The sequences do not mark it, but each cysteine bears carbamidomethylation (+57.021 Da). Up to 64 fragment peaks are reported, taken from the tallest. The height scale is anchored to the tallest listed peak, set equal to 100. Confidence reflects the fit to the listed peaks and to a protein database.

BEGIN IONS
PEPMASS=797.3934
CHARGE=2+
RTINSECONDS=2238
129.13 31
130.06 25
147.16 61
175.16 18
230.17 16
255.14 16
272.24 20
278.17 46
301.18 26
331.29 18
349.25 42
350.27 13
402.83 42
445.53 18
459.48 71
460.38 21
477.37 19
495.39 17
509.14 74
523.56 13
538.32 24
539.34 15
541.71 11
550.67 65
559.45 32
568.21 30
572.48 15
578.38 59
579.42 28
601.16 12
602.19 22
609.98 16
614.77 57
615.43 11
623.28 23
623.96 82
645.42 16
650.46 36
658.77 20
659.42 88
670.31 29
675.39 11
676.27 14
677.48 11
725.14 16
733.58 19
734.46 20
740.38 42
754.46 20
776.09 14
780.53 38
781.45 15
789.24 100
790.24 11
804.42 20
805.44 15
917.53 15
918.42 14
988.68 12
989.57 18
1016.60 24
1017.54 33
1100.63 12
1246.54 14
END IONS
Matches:
1. DRHEHELVTQAMK | 99%
Monoisotopic mass: 1592.7729 Da
Precursor mass error: -0.4 ppm
Matched intensity: 36%
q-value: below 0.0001
Measured neutral mass: 1592.772 Da
Stretches of unproven order: H3-E4
Peak labels: 129.13 y1-H2O, 147.16 y1, 255.14 b2-NH3, 272.24 b2, 278.17 y2, 331.29 y3-H2O, 349.25 y3, 350.27 y3 M+1, 402.83 b6^2, 459.48 b7^2, 477.37 y4, 538.32 b4, 559.45 b9^2, 578.38 y5, 579.42 y5 M+1, 675.39 b5, 740.38 y12^2, 804.42 b6, 917.53 b7, 1016.60 b8, 1100.63 b9-NH3

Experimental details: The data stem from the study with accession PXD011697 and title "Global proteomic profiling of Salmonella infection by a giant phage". The analysed material came from Salmonella phage SPN3US. The proteins had been digested by trypsin. Source instrument: Orbitrap Fusion Lumos. Low-resolution MS/MS; allow 0.5 m/z on fragment masses.